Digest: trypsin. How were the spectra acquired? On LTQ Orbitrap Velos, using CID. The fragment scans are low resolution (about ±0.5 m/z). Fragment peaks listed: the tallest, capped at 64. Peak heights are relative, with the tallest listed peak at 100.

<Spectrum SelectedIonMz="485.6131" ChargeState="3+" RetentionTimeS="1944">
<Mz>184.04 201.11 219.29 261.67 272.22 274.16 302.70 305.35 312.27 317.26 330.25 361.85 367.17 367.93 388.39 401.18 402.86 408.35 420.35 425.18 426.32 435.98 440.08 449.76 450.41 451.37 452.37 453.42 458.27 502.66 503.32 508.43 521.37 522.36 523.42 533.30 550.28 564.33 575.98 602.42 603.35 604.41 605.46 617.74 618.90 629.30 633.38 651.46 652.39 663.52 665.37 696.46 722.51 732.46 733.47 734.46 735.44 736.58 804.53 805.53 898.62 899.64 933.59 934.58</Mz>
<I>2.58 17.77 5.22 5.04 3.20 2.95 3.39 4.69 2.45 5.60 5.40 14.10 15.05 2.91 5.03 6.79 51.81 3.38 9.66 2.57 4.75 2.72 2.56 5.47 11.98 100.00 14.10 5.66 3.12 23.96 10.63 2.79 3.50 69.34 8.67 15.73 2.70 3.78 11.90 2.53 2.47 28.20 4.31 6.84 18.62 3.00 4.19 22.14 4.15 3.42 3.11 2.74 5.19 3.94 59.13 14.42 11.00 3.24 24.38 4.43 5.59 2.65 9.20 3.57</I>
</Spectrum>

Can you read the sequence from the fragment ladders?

Precursor m/z 485.6131, charge 3+, neutral mass 1453.817 Da.

y ions in order from the C-terminus, measured from water plus a proton (19.018):
y1 451.37: +432.35 = K(+304.21)
y2 522.36: +70.99 = A
y3 651.46: +129.10 = E
y4 722.51: +71.05 = A
Mass difference, last y ion to MH+: 732.31 = residues not identified by this step

b ladder, starting at 1.007 for a proton, read from the N-terminus:
b1 420.35: +419.34 = D with the terminal +304.21
b2 533.30: +112.95 = L/I
b3 604.41: +71.11 = A
b4 733.47: +129.06 = E
b5 804.53: +71.06 = A
b6 933.59: +129.06 = E
Final b -> MH+ less water: 503.22 = tentatively A + K(+304.21), order unknown

The matched sequence, (itraq8)-DLAEAEAK(itraq8), has a theoretical mass of 1453.824 Da. The masses do not tell L from I, so that choice is not read from the ladders.

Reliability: almost certain, 99%
Marked peaks:
361.85  y4^2
367.17  b4^2
402.86  b5^2
420.35  b1
426.32  y5^2
451.37  y1
452.37  y1 M+1
502.66  b7^2
522.36  y2
523.42  y2 M+1
533.30  b2
604.41  b3
605.46  b3 M+1
651.46  y3
652.39  y3 M+1
722.51  y4
733.47  b4
734.46  b4 M+1
804.53  b5
805.53  b5 M+1
933.59  b6
934.58  b6 M+1